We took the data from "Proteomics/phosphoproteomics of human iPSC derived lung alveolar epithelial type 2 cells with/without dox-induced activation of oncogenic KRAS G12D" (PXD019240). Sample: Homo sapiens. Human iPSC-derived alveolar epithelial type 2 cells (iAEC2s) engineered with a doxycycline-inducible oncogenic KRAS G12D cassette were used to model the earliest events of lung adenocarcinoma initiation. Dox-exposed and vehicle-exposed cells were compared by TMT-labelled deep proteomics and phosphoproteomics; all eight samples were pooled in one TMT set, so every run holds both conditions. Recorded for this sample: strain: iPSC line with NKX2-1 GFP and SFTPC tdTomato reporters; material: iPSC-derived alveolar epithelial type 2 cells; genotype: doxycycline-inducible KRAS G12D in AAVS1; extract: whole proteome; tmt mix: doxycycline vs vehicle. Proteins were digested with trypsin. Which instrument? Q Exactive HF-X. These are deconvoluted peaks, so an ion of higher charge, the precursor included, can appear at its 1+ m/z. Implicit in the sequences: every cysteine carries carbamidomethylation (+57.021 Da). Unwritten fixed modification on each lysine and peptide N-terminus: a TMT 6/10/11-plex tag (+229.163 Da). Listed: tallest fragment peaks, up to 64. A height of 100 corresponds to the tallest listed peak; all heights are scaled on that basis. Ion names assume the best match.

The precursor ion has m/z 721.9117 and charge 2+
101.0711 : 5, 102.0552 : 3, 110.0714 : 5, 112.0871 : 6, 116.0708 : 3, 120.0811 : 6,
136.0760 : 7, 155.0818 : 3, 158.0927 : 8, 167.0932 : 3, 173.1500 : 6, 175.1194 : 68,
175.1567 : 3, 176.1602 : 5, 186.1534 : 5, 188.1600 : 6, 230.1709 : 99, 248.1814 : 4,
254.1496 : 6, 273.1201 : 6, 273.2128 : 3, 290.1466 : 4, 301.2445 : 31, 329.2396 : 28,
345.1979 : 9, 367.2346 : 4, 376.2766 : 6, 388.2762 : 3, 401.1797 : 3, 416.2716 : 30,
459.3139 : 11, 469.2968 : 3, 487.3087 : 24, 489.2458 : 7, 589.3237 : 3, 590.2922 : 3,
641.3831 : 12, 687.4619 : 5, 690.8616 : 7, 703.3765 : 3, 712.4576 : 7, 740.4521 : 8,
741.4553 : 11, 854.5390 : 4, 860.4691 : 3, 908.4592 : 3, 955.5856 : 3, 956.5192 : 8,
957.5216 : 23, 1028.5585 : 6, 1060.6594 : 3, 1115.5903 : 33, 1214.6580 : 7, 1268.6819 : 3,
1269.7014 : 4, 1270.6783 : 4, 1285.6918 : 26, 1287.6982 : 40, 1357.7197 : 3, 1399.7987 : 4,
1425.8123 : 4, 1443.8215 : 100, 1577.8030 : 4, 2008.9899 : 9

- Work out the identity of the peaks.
  y1 175.1194
y2 290.1466
y4 489.2458
y5 590.2922
y6 703.3765
y9 956.5192
b1 329.2396
b2 416.2716
b3 487.3087
b5 641.3831
b6 740.4521
y1-NH3 158.0927
y2-NH3 273.1201
y3-NH3 401.1797
b3-H2O 469.2968
a1 301.2445
a2 388.2762
a3 459.3139
a6 712.4576
internal PGV 254.1496
internal PGVL 367.2346
immonium Q 101.0711
immonium R-NH3 112.0871
whole tag 230.1709

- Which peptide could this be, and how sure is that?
  1) VSAPGVLTAQDR (prob. 0.99)

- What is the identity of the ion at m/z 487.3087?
  What appears at m/z 487.3087 is b3, namely the first 3 residues (VSA), charge 1+.

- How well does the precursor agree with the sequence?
  Calc. m/z 721.9119, error -0.2 ppm.